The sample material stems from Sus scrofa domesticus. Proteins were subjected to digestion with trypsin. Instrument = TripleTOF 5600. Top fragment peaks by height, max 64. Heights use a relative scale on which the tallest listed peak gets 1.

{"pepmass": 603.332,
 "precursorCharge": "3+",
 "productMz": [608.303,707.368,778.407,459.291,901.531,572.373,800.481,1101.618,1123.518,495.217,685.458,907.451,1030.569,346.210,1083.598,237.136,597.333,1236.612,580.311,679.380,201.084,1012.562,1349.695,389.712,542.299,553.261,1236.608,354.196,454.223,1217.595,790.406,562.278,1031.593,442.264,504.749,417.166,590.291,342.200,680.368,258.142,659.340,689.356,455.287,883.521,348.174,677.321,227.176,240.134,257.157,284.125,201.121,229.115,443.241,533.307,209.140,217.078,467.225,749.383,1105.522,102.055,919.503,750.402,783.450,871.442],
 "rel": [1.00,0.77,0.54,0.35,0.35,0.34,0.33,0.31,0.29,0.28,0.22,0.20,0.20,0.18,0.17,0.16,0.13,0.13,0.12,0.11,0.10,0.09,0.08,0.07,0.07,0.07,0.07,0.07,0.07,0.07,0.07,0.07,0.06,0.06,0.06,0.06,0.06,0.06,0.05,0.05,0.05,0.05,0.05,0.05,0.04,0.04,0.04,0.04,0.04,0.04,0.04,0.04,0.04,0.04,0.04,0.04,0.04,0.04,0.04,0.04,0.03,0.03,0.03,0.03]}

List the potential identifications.
HVEELVAETDLLLAQK
Est. probability: 99%

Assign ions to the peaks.
346.21 is y3+ | 459.29 is y4+ | 572.37 is y5+ | 685.46 is y6+ | 800.48 is y7+ | 901.53 is y8+ | 1030.57 is y9+ | 1101.62 is y10+ | 237.14 is b2+ | 495.22 is b4+ | 608.30 is b5+ | 707.37 is b6+ | 354.20 is b6++ | 778.41 is b7+ | 389.71 is b7++ | 907.45 is b8+ | 454.22 is b8++ | 504.75 is b9++ | 1123.52 is b10+ | 562.28 is b10++ | 1236.61 is b11+ | 1349.70 is b12+ | 258.14 is y2-NH3+ | 442.26 is y4-NH3+ | 783.45 is y7-NH3+ | 883.52 is y8-H2O+ | 1012.56 is y9-H2O+ | 1083.60 is y10-H2O+ | 542.30 is y10-H2O++ | 590.29 is b5-H2O+ | 689.36 is b6-H2O+ | 1105.52 is b10-H2O+ | 553.26 is b10-H2O++ | 209.14 is a2+ | 467.23 is a4+ | 580.31 is a5+ | 679.38 is a6+ | 597.33 is p-H2O+++ | 201.08 is int. AE | 227.18 is int. LL | 342.20 is int. ELV | 455.29 is int. DLLL | 102.06 is Imm-E